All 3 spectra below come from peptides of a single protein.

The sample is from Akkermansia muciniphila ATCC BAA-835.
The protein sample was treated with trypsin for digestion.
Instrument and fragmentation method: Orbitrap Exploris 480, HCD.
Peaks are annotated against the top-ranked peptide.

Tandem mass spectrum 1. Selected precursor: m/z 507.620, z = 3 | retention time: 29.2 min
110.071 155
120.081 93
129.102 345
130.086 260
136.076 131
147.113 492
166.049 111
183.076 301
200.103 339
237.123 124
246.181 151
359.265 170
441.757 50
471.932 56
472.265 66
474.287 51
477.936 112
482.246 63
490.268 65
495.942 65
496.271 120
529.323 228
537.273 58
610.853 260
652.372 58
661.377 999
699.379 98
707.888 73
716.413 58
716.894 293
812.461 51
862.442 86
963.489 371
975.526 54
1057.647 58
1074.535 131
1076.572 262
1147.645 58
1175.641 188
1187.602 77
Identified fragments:
| m/z | ion |
|---|---|
| 147.113 | y1 +K |
| 246.181 | y2 +V |
| 359.265 | y3 +L |
| 474.287 | y4 +D |
| 529.323 | y9^2 |
| 610.853 | y10^2 +Y |
| 661.377 | y11^2 +T |
| 200.103 | b2 +AQ |
| 129.102 | y1-H2O |
| 130.086 | y1-NH3 |
| 652.372 | y11-H2O^2 |
| 716.894 | y12-NH3^2 |
| 183.076 | b2-NH3 |
| 136.076 | imm. Y |
Likeliest peptide: AQTYSQRVLDLVK 99%

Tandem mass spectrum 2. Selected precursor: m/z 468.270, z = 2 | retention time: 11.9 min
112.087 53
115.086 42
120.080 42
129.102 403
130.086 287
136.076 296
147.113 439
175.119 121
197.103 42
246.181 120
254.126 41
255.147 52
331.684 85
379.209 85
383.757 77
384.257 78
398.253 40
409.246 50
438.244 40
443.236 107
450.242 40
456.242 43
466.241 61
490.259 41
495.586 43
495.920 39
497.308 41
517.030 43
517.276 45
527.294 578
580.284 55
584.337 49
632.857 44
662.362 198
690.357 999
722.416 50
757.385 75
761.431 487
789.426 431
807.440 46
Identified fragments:
| m/z | ion |
|---|---|
| 147.113 | y1 +K |
| 246.181 | y2 +V |
| 409.246 | y3 +Y |
| 398.253 | b4 |
| 527.294 | b5 +E |
| 690.357 | b6 +Y |
| 789.426 | b7 +V |
| 129.102 | y1-H2O |
| 130.086 | y1-NH3 |
| 197.103 | b2-NH3 |
| 255.147 | b5-H2O^2 |
| 662.362 | a6 |
| 761.431 | a7 |
| 112.087 | imm. R-NH3 |
| 136.076 | imm. Y |
Likeliest peptide: GRIAEYVK 99%

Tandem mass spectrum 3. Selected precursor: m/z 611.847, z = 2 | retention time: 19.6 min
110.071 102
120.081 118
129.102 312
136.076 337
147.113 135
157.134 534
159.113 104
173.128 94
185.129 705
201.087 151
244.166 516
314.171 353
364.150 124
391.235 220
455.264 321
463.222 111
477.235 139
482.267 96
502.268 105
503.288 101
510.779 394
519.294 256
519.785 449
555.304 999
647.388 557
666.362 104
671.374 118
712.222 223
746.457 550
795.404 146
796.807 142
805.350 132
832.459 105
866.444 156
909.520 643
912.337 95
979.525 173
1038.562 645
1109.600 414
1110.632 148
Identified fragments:
| m/z | ion |
|---|---|
| 147.113 | y1 +K |
| 244.166 | y2 +P |
| 391.235 | y3 +F |
| 519.294 | y4 +Q |
| 647.388 | y5 +K |
| 746.457 | y6 +V |
| 909.520 | y7 +Y |
| 455.264 | y7^2 |
| 1038.562 | y8 +E |
| 519.785 | y8^2 |
| 1109.600 | y9 +A |
| 555.304 | y9^2 |
| 185.129 | b2 +IA |
| 314.171 | b3 +E |
| 477.235 | b4 +Y |
| 832.459 | b7 +VKQ |
| 979.525 | b8 +F |
| 129.102 | y1-H2O |
| 502.268 | y4-NH3 |
| 510.779 | y8-H2O^2 |
| 157.134 | a2 |
| 201.087 | int AE |
| 364.150 | int AEY |
| 463.222 | int AEYV |
| 120.081 | imm. F |
| 136.076 | imm. Y |
Likeliest peptide: IAEYVKQFPK 99%

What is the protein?
Glutamate dehydrogenase (Amuc_2051, B2UP90).

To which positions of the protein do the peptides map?
AQTYSQRVLDLVK (2-14), GRIAEYVK (290-297), IAEYVKQFPK (292-301).

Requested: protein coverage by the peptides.
Sequence coverage: 25/451 residues, 6%.